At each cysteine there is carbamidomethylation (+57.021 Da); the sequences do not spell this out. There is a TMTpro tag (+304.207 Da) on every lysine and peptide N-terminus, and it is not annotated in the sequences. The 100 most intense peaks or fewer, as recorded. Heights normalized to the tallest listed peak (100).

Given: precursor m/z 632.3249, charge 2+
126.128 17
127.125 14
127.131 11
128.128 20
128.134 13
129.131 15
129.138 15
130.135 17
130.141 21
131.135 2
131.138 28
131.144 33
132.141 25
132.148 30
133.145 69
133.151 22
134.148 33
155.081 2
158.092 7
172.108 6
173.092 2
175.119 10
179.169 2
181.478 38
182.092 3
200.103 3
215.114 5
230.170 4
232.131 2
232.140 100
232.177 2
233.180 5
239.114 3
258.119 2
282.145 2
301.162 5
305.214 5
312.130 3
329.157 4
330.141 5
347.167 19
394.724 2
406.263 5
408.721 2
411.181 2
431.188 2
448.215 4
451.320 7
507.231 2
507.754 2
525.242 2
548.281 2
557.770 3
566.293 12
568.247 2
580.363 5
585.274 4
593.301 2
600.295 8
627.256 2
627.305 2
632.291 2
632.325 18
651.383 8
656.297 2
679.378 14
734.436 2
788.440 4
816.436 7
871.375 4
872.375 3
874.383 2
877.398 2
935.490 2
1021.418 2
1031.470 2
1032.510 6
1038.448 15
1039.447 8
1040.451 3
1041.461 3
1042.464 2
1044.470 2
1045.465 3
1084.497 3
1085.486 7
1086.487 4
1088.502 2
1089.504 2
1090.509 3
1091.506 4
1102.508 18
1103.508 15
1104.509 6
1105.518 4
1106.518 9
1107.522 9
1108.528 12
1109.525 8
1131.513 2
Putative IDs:
  TCIHTN(deam)GR: 0.99
Mods: deamidation on N6; Matched intensity: 69%; Species: Mus musculus; Observed mass: 1262.635 Da
Identified fragments: 232.14 y2+, 133.15 reporter ion, 131.14 reporter ion, 134.15 reporter ion, 132.15 reporter ion, 131.14 reporter ion, 132.14 reporter ion, 133.15 reporter ion, 130.14 reporter ion, 128.13 reporter ion, 347.17 y3+, 632.33 precursor++, 126.13 reporter ion, 130.14 reporter ion, 129.14 reporter ion, 129.13 reporter ion, 679.38 b3+, 127.13 reporter ion, 128.13 reporter ion, 566.29 b2+, 127.13 reporter ion, 175.12 y1+, 651.38 a3+, 816.44 b4+, 158.09 y1-NH3+, 1032.51 b6+, 305.21 whole tag, 215.11 y2-NH3+, 406.26 b1+, 330.14 y3-NH3+, 448.22 y4+, 788.44 a4+, 329.16 y3-H2O+, 585.27 y5+, 239.11 internal HT, 408.72 b4++, 568.25 y5-NH3+, 548.28 b2-H2O+, 411.18 internal CIH, 507.75 b6-H2O++, 431.19 y4-NH3+, 131.14 reporter ion

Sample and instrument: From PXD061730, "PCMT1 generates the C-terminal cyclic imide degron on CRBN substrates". Organisms in this study: Homo sapiens and Mus musculus. Experimental condition: run type: fraction series; material: hippocampus; tmt channels: wild type and Crbn knockout mice (4 each); fraction: 4. The protein sample was treated with trypsin for digestion. These are HCD spectra acquired on Orbitrap Eclipse.